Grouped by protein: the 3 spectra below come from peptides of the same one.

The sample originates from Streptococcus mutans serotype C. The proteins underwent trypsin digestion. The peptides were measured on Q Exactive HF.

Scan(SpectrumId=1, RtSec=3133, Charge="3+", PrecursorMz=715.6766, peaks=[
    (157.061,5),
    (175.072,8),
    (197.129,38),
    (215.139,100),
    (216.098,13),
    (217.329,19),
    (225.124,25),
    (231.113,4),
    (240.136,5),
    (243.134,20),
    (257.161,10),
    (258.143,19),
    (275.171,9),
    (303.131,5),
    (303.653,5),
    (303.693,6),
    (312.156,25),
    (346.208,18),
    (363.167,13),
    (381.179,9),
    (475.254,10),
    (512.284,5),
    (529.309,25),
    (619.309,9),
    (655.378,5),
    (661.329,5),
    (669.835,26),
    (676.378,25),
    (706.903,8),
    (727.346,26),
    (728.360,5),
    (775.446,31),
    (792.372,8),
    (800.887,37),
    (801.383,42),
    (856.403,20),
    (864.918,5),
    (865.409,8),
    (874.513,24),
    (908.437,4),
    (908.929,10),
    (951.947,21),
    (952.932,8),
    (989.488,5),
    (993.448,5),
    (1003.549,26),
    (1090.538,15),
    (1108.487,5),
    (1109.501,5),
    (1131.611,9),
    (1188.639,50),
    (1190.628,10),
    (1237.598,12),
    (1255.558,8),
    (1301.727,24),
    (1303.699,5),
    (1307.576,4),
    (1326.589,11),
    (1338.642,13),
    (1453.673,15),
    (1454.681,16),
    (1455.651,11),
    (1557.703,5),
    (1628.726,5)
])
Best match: ELSSQFDTFTTRQEEAQK
Probability: 99%
Explained peaks: 275.171 (y2), 346.208 (y3), 475.254 (y4), 989.488 (y8), 1090.538 (y9), 1237.598 (y10), 619.309 (y10^2), 1338.642 (y11), 669.835 (y11^2), 1453.673 (y12), 727.346 (y12^2), 800.887 (y13^2), 864.918 (y14^2), 908.437 (y15^2), 951.947 (y16^2), 243.134 (b2), 257.161 (y2-18), 258.143 (y2-17), 661.329 (y11-17^2), 792.372 (y13-17^2), 856.403 (y14-17^2), 225.124 (b2-18), 312.156 (b3-18), 215.139 (a2), 157.061 (int(SS-18)), 175.072 (int(SS)), 216.098 (int(SQ)), 303.131 (int(SSQ)), 363.167 (int(SQF)), 801.383 (y13^2 13C), 1454.681 (y12 13C)
Looks chimeric with: KLGQEVVFPGVTR [z=2] - 529.309 (y5), 655.378 (b6), 676.378 (y6), 775.446 (y7), 874.513 (y8), 1003.549 (y9), 1131.611 (y10), 1188.639 (y11), 1301.727 (y12)

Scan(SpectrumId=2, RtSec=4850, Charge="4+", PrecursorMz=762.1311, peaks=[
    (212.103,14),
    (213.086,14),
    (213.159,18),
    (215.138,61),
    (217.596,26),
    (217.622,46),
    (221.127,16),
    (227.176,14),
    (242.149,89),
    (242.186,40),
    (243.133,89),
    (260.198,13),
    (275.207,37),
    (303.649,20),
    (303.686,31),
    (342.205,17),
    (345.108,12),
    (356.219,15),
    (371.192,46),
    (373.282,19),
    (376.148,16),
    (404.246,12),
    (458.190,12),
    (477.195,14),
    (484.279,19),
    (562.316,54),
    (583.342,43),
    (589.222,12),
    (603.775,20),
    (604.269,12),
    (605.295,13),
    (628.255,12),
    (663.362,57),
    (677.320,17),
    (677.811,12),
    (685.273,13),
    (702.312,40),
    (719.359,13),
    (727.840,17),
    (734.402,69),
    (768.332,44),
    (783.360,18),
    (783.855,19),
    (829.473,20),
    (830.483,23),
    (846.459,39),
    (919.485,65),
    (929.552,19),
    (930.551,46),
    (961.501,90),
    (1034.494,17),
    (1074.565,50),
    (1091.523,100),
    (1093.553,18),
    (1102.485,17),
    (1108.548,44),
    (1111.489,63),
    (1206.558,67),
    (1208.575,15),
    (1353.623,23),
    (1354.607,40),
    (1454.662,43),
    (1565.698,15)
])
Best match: GALELVIKPYDTYQTFDGDGQATSAEKK
Probability: 99%
Explained peaks: 275.207 (y2), 404.246 (y3), 562.316 (y5), 663.362 (y6), 734.402 (y7), 919.485 (y9), 1034.494 (y10), 1091.523 (y11), 1206.558 (y12), 603.775 (y12^2), 1353.623 (y13), 677.320 (y13^2), 1454.662 (y14), 727.840 (y14^2), 1111.489 (y20^2), 242.149 (b3), 371.192 (b4), 484.279 (b5), 583.342 (b6), 1565.698 (y15-17), 783.360 (y15-17^2), 1102.485 (y20-18^2), 213.159 (int(LV)), 215.138 (int(LE-28)), 242.186 (int(IK)), 243.133 (int(LE)), 356.219 (int(LEL)), 376.148 (int(PYD)), 477.195 (int(PYDT)), 783.855 (y15-17^2 13C)

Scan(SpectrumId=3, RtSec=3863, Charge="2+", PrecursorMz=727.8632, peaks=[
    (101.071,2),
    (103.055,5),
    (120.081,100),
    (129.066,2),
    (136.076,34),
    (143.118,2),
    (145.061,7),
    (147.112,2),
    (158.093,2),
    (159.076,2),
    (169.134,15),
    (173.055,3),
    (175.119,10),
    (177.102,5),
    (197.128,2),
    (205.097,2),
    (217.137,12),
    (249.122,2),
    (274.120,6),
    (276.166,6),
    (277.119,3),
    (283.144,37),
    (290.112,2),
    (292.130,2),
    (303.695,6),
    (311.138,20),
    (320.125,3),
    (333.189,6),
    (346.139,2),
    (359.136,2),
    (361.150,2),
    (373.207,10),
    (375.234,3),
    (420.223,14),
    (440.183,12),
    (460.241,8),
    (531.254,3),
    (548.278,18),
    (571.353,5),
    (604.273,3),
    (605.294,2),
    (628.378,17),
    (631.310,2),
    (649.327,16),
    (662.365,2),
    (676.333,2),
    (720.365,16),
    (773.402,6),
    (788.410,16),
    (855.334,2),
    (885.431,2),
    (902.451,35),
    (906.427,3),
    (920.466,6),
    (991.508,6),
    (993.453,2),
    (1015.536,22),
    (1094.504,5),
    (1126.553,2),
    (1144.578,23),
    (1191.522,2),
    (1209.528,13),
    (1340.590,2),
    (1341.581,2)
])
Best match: YFEINC[Carbamidomethyl]GPVVTR
Probability: 90%
Explained peaks: 175.119 (y1), 276.166 (y2), 375.234 (y3), 571.353 (y5), 628.378 (y6), 788.410 (y7), 902.451 (y8), 1015.536 (y9), 1144.578 (y10), 311.138 (b2), 440.183 (b3), 158.093 (y1-17), 885.431 (y8-17), 1126.553 (y10-18), 283.144 (a2), 169.134 (int(PV-28)), 197.128 (int(PV)), 249.122 (int(FE-28)), 277.119 (int(FE)), 120.081 (immonium F), 136.076 (immonium Y)

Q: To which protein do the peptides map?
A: Aminoacyltransferase FemA (IGS65_004445, A0AAX1K4X7).

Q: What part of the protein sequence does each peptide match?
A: YFEINCGPVVTR (67-78), GALELVIKPYDTYQTFDGDGQATSAEKK (97-124), ELSSQFDTFTTRQEEAQK (279-296).

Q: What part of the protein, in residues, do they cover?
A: They account for 58 of the protein's 410 residues (14%).